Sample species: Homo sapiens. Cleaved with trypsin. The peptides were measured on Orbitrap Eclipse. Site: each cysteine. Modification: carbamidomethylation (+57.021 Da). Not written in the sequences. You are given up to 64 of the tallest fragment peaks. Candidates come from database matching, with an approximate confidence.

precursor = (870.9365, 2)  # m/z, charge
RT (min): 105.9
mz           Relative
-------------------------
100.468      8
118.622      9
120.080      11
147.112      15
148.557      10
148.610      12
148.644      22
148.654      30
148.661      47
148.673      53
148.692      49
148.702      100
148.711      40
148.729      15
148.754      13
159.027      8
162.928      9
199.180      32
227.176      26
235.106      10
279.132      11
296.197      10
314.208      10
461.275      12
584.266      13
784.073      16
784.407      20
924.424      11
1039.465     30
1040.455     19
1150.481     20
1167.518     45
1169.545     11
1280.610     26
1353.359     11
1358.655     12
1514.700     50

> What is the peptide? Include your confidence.
ILSFIQDQEEDYLK, 0.99

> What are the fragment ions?
F immonium (120.080) | y(1) (147.112) | a(2) (199.180) | b(2) (227.176) | b(3)-H2O (296.197) | b(3) (314.208) | b(4) (461.275) | y(9)++ (584.266) | y(7) (924.424) | y(8) (1039.465) | y(9)-NH3 (1150.481) | y(9) (1167.518) | y(10) (1280.610) | y(12) (1514.700)

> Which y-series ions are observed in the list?
y1, y7, y8, y9, y10 and y12.